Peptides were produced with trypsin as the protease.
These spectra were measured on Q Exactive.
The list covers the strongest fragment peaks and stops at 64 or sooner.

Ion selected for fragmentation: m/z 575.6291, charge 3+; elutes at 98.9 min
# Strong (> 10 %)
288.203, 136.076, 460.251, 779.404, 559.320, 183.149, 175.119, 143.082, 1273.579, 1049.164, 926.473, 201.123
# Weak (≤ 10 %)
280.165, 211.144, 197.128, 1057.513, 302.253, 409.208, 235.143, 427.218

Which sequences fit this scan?
AAVPLSEMFGYVGDLR, probability 99%

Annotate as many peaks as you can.
288.203 [y2+] | 136.076 [imm Y] | 460.251 [y4+] | 779.404 [y7+] | 559.320 [y5+] | 183.149 [int(PL-CO)] | 175.119 [y1+] | 143.082 [b2+] | 1273.579 [y11+] | 926.473 [y8+] | 201.123 [int(LS)] | 280.165 [y5++] | 211.144 [int(PL)] | 197.128 [int(VP)] | 1057.513 [y9+] | 427.218 [int(PLSE)]

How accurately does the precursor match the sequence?
Computed m/z 575.6274, giving +3.0 ppm error.

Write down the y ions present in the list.
y1, y2, y4, y5, y7, y8, y9 and y11.